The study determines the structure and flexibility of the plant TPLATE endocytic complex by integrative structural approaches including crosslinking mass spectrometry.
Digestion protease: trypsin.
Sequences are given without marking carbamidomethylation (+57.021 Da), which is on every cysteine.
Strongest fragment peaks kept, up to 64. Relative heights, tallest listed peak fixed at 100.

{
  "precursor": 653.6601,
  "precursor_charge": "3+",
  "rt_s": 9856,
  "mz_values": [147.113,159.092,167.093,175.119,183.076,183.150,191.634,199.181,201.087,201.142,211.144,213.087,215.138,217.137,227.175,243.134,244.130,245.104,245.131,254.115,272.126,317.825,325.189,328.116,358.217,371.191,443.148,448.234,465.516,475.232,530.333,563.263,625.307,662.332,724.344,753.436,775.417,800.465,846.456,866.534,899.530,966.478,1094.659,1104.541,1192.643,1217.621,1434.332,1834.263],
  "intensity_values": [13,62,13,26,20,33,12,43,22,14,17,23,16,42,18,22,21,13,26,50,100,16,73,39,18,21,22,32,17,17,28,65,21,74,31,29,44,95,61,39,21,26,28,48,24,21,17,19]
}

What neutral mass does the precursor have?
1957.958 Da, obtained as 3 × (m/z − 1.00728).

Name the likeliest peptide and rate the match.
(ac)-GTAVGQWLEEALVDLCR (confidence 0.99)

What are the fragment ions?
ion	m/z
y1	175.12
y3	448.23
y4	563.26
y5	662.33
y6	775.42
y7	846.46
y9	1104.54
y10	1217.62
b2	201.09
b3	272.13
b4	371.19
b2-H2O	183.08
b3-H2O	254.12
b7-H2O	724.34
b9-H2O	966.48
a3	244.13
LE-CO internal	215.14
LE internal	243.13
immonium W	159.09

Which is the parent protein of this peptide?
Transcription regulator/ zinc ion binding protein (F1P2.160, Q9SN77), residues 2 to 18 (shared; other genes: 1).